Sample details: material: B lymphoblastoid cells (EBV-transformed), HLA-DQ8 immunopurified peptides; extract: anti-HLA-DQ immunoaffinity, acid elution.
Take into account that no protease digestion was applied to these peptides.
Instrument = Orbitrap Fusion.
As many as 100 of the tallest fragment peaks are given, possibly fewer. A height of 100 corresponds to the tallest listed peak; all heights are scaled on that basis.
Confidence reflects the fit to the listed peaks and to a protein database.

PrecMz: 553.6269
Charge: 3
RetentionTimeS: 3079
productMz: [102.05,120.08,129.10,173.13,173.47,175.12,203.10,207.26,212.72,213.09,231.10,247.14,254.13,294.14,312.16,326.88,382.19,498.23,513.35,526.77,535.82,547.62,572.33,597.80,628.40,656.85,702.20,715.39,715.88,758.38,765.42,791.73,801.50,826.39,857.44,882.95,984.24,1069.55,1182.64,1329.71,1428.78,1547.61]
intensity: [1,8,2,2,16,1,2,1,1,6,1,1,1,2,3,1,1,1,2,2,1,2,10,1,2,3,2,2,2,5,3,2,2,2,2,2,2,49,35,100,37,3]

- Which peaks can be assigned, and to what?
  102.05 = a1, 120.08 = imm(F), 175.12 = y1, 203.10 = a2, 213.09 = b2-H2O, 231.10 = b2, 247.14 = internal VF, 312.16 = b3-H2O, 498.23 = internal PRED, 526.77 = y8-NH3++, 547.62 = prec-H2O+++, 572.33 = y4, 656.85 = y10-NH3++, 765.42 = y12++, 1069.55 = y8, 1182.64 = y9, 1329.71 = y10, 1428.78 = y11

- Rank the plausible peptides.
  ETVFLPREDHLFR (99%)